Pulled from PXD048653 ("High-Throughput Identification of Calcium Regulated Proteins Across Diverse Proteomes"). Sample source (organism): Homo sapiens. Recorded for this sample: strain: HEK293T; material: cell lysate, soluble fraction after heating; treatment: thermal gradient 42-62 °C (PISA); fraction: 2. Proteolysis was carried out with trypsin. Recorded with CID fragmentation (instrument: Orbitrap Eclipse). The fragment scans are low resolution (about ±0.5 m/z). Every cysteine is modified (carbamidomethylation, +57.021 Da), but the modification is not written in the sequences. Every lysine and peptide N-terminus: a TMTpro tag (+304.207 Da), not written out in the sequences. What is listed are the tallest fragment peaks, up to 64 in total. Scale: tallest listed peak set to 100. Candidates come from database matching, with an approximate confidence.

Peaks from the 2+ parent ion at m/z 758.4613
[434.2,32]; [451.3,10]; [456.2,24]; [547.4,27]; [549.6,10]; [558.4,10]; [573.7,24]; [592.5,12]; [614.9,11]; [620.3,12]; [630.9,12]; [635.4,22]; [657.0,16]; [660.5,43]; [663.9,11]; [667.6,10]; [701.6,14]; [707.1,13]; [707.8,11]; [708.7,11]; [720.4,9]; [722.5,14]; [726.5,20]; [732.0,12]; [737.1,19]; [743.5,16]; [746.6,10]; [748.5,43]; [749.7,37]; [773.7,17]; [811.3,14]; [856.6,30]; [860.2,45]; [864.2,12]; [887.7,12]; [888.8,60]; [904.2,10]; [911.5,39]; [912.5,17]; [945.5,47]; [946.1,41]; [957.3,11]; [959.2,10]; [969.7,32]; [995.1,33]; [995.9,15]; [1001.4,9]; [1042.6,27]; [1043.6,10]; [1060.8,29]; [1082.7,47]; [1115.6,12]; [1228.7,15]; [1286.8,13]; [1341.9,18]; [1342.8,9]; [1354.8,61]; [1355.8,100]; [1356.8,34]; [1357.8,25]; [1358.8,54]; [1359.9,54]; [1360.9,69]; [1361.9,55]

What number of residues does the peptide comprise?
The peptide is 10 residues long.

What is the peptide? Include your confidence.
ELLLNNNLLR
Confidence: 99%

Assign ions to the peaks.
b(1) 434.2, b(2) 547.4, b(3) 660.5, y(6) 743.5, b(4) 773.7, y(7) 856.6, b(5) 887.7, y(8) 969.7, y(9) 1082.7, b(7) 1115.6, b(8) 1228.7, b(9) 1341.9, b(9) iso1 1342.8

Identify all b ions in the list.
b1, b2, b3, b4, b5, b7, b8 and b9.

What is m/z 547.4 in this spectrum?
m/z 547.4 is labelled b(2), which refers to the first 2 residues (EL), charge 1+.

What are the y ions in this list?
y6, y7, y8 and y9.